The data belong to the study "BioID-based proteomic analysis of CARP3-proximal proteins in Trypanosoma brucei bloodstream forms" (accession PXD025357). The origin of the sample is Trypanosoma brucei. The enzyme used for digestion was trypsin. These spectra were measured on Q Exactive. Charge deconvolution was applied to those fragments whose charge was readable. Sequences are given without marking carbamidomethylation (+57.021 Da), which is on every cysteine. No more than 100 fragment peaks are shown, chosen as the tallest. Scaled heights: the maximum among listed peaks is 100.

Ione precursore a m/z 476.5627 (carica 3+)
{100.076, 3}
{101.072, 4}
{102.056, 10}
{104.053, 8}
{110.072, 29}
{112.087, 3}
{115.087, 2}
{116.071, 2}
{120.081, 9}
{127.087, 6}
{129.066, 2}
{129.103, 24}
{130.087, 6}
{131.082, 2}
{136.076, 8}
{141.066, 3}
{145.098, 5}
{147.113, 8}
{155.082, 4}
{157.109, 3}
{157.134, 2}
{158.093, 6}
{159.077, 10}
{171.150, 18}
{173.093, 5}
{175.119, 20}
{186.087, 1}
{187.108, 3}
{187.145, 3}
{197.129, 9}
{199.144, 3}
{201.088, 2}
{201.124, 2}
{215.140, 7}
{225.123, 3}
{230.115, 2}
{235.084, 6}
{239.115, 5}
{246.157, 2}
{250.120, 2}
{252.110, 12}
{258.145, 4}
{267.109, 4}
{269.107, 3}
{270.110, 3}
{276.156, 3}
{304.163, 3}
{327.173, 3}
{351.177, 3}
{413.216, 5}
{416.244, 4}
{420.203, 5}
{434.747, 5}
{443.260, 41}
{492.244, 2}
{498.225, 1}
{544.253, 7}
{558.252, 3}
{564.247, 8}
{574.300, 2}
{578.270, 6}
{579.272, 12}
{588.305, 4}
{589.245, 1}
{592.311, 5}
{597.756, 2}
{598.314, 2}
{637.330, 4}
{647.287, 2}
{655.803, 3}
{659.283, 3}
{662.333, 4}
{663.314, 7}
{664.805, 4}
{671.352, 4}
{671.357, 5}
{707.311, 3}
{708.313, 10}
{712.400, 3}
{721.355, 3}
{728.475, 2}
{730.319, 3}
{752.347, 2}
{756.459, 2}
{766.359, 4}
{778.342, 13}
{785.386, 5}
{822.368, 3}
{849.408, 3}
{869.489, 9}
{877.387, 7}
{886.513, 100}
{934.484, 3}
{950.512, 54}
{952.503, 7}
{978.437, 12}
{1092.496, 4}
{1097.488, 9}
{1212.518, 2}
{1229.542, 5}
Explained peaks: 110.07 = H immonium, 129.10 = y1-H2O, 171.15 = a2, 978.44 = y8, 102.06 = E immonium, 1097.49 = y9-H2O, 120.08 = F immonium, 147.11 = y1, 104.05 = M immonium, 877.39 = y7, 544.25 = y4, 130.09 = y1-NH3, 413.22 = y3, 1229.54 = y10, 258.15 = y2-H2O, 664.81 = y11^2, 558.25 = y9^2, 730.32 = y6, 655.80 = y11-H2O^2, 659.28 = y5, 351.18 = internal-VNH, 199.14 = b2, 276.16 = y2, 1212.52 = y10-NH3
Possible identities:
#1 VVNHTFADMHEK (0.99)
Mods: none
Error: -0.0 ppm
Share of listed intensity explained: 27%
Protein's organism: Trypanosoma brucei
Order taken from the database: none